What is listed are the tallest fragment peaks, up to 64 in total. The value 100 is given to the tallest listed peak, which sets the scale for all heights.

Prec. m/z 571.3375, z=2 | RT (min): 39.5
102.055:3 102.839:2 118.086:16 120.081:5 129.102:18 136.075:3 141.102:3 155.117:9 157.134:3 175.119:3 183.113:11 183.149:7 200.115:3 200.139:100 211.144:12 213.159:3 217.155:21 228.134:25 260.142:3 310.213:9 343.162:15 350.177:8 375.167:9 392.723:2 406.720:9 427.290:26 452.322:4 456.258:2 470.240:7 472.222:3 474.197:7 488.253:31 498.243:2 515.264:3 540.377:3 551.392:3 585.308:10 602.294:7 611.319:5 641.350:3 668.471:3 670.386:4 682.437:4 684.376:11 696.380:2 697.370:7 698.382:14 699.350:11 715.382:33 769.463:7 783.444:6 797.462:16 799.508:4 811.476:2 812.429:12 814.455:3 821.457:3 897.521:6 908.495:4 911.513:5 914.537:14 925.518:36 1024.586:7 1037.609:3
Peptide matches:
* NIDMKIPLVV (99%)
Formula: C52H92N12O14S; Calculated mass: 1140.6577 Da; Precursor mass error: +2.4 ppm; Share of listed intensity explained: 68%; Bond coverage: 8 of 9; Neutral mass: 1140.660 Da; Order taken from the database: N1-I2
Fragment matches: 118.086 [y1]; 183.149 [internal-IP-CO]; 200.139 [a2]; 211.144 [internal-IP]; 213.159 [internal-LV]; 217.155 [y2]; 228.134 [b2]; 260.142 [internal-MK]; 310.213 [internal-PLV]; 343.162 [b3]; 375.167 [internal-DMK]; 406.720 [b7++]; 427.290 [y4]; 452.322 [internal-KIPL]; 474.197 [b4]; 488.253 [internal-IDMK]; 540.377 [y5]; 602.294 [b5]; 668.471 [y6]; 697.370 [b6-H2O]; 715.382 [b6]; 799.508 [y7]; 812.429 [b7]; 897.521 [a8]; 908.495 [b8-NH3]; 914.537 [y8]; 925.518 [b8]; 1024.586 [b9]

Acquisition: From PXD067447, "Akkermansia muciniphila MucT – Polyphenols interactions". Sample source (organism): Akkermansia muciniphila ATCC BAA-835. Proteolytic enzyme: trypsin. MS/MS on Orbitrap Exploris 480, fragmentation by HCD.